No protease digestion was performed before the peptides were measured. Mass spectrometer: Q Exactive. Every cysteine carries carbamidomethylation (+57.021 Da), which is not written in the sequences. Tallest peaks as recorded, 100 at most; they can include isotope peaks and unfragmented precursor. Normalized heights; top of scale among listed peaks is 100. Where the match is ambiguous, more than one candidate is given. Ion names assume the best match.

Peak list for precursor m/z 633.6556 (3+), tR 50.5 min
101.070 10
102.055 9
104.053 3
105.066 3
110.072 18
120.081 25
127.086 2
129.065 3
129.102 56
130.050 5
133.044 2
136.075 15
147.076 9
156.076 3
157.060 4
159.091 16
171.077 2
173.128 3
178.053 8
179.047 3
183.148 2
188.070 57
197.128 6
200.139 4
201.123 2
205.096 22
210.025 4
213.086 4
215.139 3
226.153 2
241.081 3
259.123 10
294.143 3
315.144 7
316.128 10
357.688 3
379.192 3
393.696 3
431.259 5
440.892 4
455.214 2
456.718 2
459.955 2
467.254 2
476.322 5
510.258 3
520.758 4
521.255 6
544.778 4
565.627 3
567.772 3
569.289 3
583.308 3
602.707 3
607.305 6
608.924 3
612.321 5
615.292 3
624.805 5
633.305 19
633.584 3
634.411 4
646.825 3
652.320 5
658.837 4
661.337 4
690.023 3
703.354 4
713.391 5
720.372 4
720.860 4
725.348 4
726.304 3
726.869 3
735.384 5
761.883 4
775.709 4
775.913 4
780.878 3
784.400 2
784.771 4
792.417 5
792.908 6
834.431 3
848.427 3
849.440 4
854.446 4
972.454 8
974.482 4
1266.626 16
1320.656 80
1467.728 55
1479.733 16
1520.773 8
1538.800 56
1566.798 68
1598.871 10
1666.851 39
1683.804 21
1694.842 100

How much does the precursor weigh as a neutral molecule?
In daltons, 1897.945, from (m/z − 1.00728) × 3.

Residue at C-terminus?
Tryptophan, i.e. W.

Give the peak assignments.
  205.096 y1
  646.825 y10++
  1520.773 y12
  1683.804 y13
  379.192 b3
  607.305 b5
  1320.656 b11
  1467.728 b12
  1566.798 b13
  1694.842 b14
  315.144 y2-H2O
  316.128 y2-NH3
  652.320 b11-NH3++
  1538.800 a13
  1666.851 a14
  101.070 immonium Q
  120.081 immonium F
  136.075 immonium Y
  159.091 immonium W

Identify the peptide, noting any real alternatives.
SKYLDSRRAQDFVQW
Conf.: 0.95

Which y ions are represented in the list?
y1, y10, y12 and y13.